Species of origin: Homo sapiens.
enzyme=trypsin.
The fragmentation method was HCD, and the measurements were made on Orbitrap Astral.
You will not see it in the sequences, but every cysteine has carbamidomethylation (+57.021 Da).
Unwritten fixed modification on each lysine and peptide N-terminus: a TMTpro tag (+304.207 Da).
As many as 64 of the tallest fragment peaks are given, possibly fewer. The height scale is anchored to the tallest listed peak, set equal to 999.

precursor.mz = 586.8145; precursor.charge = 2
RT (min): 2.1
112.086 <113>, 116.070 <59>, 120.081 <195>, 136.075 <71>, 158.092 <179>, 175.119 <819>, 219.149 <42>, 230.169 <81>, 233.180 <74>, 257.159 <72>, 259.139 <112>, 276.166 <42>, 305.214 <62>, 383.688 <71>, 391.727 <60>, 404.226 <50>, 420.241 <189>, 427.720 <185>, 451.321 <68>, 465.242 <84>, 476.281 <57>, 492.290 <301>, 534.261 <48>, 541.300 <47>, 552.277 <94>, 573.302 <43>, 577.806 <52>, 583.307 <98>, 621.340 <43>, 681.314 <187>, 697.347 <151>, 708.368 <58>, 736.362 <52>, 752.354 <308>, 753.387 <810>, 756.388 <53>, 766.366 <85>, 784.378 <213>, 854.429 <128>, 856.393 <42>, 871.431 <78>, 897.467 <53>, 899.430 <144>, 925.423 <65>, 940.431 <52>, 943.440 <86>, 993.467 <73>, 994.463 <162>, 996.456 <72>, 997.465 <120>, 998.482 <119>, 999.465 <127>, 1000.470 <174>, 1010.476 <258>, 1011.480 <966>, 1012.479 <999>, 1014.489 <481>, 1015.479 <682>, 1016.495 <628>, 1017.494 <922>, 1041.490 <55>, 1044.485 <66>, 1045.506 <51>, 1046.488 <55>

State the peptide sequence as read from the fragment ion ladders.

With m/z 586.8145 and charge 2+, the precursor has a neutral mass of 1171.614 Da.

Starting from water plus a proton (19.018), the y series reads from the C-terminus:
y1 175.119: +156.101 = R
y2 276.166: +101.047 = T
y4 476.281: +200.115 = a gap that may be L/I + S, or T + V (this step gives no order)
y6 753.387: +277.106 = a gap that may be N + Y (this step gives no order)
What remains between the final y ion and the whole peptide (MH+)? 419.23 = D with the terminal +304.21

The b ladder begins at 1.007 (a proton) and is read from the N-terminus:
b1 420.241: +419.234 = D with the terminal +304.21
b2 583.307: +163.066 = Y
b3 697.347: +114.040 = N
b4 784.378: +87.031 = S
b5 897.467: +113.089 = L/I
Delta (MH+ - H2O - last b): 257.14 = a gap that may be R + T (this step gives no order)

Matched to DYNSLTR, 1171.616 Da calc. The ladders do not distinguish L from I.

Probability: 0.99
Assignments: immonium R-NH3 (112.086) | immonium Y (136.075) | y1-NH3 (158.092) | y1 (175.119) | y2-NH3 (259.139) | y2 (276.166) | whole tag (305.214) | b1 (420.241) | y4 (476.281) | y5-NH3 (573.302) | precursor-H2O++ (577.806) | b2 (583.307) | b3 (697.347) | y6-NH3 (736.362) | y6 (753.387) | a4 (756.388) | b4-H2O (766.366) | b4 (784.378) | b5 (897.467)
Probable second peptide in the scan: CSEAFVR (2+, m/z 586.80): y4 (492.290) | b2 (552.277) | b3 (681.314) | y6 (708.368) | b4 (752.354) | b5 (899.430)